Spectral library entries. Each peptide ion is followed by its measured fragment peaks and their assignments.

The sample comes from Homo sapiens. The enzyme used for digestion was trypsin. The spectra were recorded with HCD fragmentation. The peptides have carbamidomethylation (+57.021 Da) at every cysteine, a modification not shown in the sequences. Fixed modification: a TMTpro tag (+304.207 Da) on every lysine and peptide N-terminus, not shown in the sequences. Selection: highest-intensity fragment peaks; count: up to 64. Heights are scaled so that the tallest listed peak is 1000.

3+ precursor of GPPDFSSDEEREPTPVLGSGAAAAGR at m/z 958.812
m/z 112.0866: 61 [imm R-NH3]
m/z 120.0804: 53 [imm F]
m/z 122.5606: 52
m/z 150.9070: 59
m/z 158.0921: 68 [y1-NH3]
m/z 169.1331: 60
m/z 175.1185: 226 [y1]
m/z 230.1720: 73
m/z 232.1396: 53 [y2]
m/z 303.1775: 54 [y3]
m/z 305.2148: 79 [intact tag]
m/z 310.1396: 52 [internal PPD]
m/z 362.2375: 347 [b1]
m/z 434.2569: 230
m/z 455.1949: 166
m/z 505.2940: 344
m/z 573.3085: 79 [y7]
m/z 602.3454: 85
m/z 671.3689: 295 [b4]
m/z 717.3615: 170 [y9]
m/z 746.2954: 62
m/z 755.4089: 112 [y16^2+]
m/z 755.9093: 167 [y16^2+ isotope]
m/z 761.8620: 94
m/z 818.4368: 82 [b5]
m/z 819.9296: 178 [y17^2+]
m/z 820.4313: 267 [y17^2+ isotope]
m/z 826.3829: 78
m/z 830.4423: 238 [y10]
m/z 838.7332: 72
m/z 875.9476: 57
m/z 884.4511: 242 [y18^2+]
m/z 884.9515: 520
m/z 924.9316: 82 [b14^2+]
m/z 931.4838: 109
m/z 944.4704: 95
m/z 953.1412: 122 [prec-NH3^3+]
m/z 953.8049: 61
m/z 1023.4922: 147
m/z 1026.5657: 287 [y12]
m/z 1029.4935: 91
m/z 1081.0195: 83
m/z 1094.0250: 75 [y22-NH3^2+]
m/z 1102.5302: 268 [y22^2+]
m/z 1103.0303: 1000
m/z 1107.5281: 98 [b8]
m/z 1160.5505: 58
m/z 1209.0658: 120
m/z 1224.6660: 368 [y14]
m/z 1236.5704: 57 [b9]
m/z 1249.0840: 113
m/z 1257.5958: 304
m/z 1286.1112: 124
m/z 1322.1250: 78
m/z 1323.6302: 106
m/z 1335.6536: 57
m/z 1336.1256: 64
m/z 1336.6461: 72
m/z 1348.6355: 107
m/z 1349.1311: 268
m/z 1353.7080: 101 [y15]
m/z 1354.7061: 122 [y15 isotope]
m/z 1357.1461: 347
m/z 1357.6444: 831
Probability: 0.99

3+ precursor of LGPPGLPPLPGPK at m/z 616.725
m/z 110.0712: 117
m/z 120.0808: 86
m/z 136.0755: 79
m/z 155.0813: 162 [internal GP]
m/z 159.0913: 32
m/z 167.1176: 89 [internal PP-CO]
m/z 169.0971: 34
m/z 175.1188: 29
m/z 183.1489: 129 [internal LP-CO]
m/z 195.1125: 146 [internal PP]
m/z 211.1441: 55 [internal LP]
m/z 213.0869: 20
m/z 227.7541: 35
m/z 230.1728: 70
m/z 252.1339: 40 [internal GPP]
m/z 274.6910: 291 [y2^2+]
m/z 280.2019: 102
m/z 286.6903: 77
m/z 303.2019: 53 [y3^2+]
m/z 305.2159: 123 [intact tag]
m/z 308.1966: 316 [internal LPP]
m/z 309.1552: 26 [internal GPPG]
m/z 323.2254: 24
m/z 335.2177: 31
m/z 337.2227: 54
m/z 351.7285: 275 [y4^2+]
m/z 363.7280: 64
m/z 365.2178: 45 [internal PPGL]
m/z 388.2899: 48
m/z 390.3058: 125 [a1]
m/z 404.2815: 20
m/z 405.2494: 21 [internal PPLP]
m/z 408.2702: 18 [y5^2+]
m/z 417.2967: 19
m/z 418.3004: 463 [b1]
m/z 434.2729: 18
m/z 451.3215: 300 [y1]
m/z 462.2704: 25 [internal PPGLP]
m/z 475.3215: 446 [b2]
m/z 505.3228: 392 [y7^2+]
m/z 531.3844: 48
m/z 541.3101: 21
m/z 546.3643: 17
m/z 548.3743: 420 [y2]
m/z 564.4042: 38
m/z 572.3724: 63 [b3]
m/z 605.3956: 407 [y3]
m/z 641.4319: 26
m/z 698.4542: 49 [a5]
m/z 701.4456: 38
m/z 702.4479: 1000 [y4]
m/z 725.4434: 25
m/z 726.4477: 704 [b5]
m/z 811.5362: 389 [a6]
m/z 815.5361: 58 [y5]
m/z 839.5318: 744 [b6]
m/z 847.5135: 27
m/z 848.5091: 34
m/z 851.5042: 27
m/z 853.5143: 30
m/z 854.5164: 36
m/z 892.4637: 48
m/z 912.5862: 38 [y6]
m/z 1009.6378: 23 [y7]
Probability: 0.99